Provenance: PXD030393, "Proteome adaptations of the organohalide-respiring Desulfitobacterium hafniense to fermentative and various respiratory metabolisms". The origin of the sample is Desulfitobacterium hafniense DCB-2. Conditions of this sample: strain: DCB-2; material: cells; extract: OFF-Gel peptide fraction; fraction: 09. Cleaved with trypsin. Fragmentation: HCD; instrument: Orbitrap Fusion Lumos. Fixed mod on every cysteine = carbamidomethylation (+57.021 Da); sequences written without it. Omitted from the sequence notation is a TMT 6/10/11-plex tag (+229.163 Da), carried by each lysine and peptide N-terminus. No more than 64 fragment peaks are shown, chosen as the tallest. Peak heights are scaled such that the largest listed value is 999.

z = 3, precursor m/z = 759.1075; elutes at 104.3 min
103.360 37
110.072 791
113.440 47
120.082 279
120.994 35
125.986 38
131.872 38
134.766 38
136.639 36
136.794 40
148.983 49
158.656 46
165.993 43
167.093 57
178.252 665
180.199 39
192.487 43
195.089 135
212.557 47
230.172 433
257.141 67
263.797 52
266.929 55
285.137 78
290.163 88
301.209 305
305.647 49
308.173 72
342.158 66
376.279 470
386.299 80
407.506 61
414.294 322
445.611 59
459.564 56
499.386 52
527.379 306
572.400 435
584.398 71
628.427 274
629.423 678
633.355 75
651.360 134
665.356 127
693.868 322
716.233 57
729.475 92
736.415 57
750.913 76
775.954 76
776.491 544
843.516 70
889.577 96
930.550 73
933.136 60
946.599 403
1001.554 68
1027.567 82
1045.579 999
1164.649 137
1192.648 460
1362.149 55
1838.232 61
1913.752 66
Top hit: AILTTGGSDFHGLFGPVK 99%
Mods: only the fixed ones
Chemical formula: C100[13C]8H169N23[15N]2O28
Calculated monoisotopic mass: 2274.2778 Da
Share of listed intensity explained: 77%
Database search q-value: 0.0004
From protein: PHP domain protein (Dhaf_2957, B8FYQ7)
Protein's organism: Desulfitobacterium hafniense
Observed mass: 2274.301 Da
Order not shown by the fragments: P16-V17
Peak labels:
- 376.28: y1+
- 572.40: y3+
- 629.42: y4+
- 776.49: y5+
- 889.58: y6+
- 946.60: y7+
- 301.21: b1+
- 414.29: b2+
- 527.38: b3+
- 628.43: b4+
- 729.48: b5+
- 843.52: b7+
- 930.55: b8+
- 1045.58: b9+
- 1192.65: b10+
- 665.36: b11++
- 693.87: b12++
- 1027.57: b9-H2O+
- 386.30: a2+
- 499.39: a3+
- 1164.65: a10+
- 167.09: int(HG-CO)
- 195.09: int(HG)
- 257.14: int(FH-CO)
- 285.14: int(FH)
- 308.17: int(HGL)
- 342.16: int(FHG)
- 110.07: imm. H
- 120.08: imm. F
- 230.17: cleaved tag